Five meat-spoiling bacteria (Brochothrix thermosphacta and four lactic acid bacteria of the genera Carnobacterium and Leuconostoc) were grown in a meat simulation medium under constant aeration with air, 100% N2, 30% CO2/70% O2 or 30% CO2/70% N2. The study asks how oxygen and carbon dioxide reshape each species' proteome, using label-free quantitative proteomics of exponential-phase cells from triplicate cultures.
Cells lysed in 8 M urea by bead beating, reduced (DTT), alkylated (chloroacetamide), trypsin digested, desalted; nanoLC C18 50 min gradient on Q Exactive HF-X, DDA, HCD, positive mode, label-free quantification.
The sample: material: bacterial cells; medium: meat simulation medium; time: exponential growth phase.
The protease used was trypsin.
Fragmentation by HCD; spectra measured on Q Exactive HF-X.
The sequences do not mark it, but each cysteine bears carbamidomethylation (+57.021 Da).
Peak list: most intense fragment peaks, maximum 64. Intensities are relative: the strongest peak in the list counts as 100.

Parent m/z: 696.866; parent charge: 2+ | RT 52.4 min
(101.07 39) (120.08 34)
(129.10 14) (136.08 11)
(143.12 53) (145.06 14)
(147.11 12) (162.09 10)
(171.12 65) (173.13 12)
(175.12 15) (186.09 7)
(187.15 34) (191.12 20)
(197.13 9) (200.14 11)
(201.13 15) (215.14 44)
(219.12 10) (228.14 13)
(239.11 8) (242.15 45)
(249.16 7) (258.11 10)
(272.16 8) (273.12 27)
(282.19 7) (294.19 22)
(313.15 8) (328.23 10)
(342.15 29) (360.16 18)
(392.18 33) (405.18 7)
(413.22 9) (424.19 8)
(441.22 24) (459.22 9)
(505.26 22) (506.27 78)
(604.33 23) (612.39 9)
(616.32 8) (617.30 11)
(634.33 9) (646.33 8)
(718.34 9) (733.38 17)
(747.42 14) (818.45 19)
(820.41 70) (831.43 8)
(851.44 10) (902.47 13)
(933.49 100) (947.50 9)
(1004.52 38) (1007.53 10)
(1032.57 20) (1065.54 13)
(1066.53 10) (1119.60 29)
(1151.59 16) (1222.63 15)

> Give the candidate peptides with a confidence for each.
#1 AVAFGEALQPDFK - 0.90

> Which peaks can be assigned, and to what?
101.07 immonium Q
120.08 immonium F
129.10 y1-H2O
143.12 a2
147.11 y1
171.12 b2
242.15 b3
258.11 int GEA
294.19 y2
405.18 int AFGE
506.27 y4
616.32 y5-H2O
617.30 y5-NH3
634.33 y5
646.33 b7
747.42 y6
818.45 y7
947.50 y8
1004.52 y9
1151.59 y10
1222.63 y11
Probably co-isolated: TLLYAINGGVDEK [z=2] - b2 215.14, b3 328.23, y7 718.34, y8 831.43, y9 902.47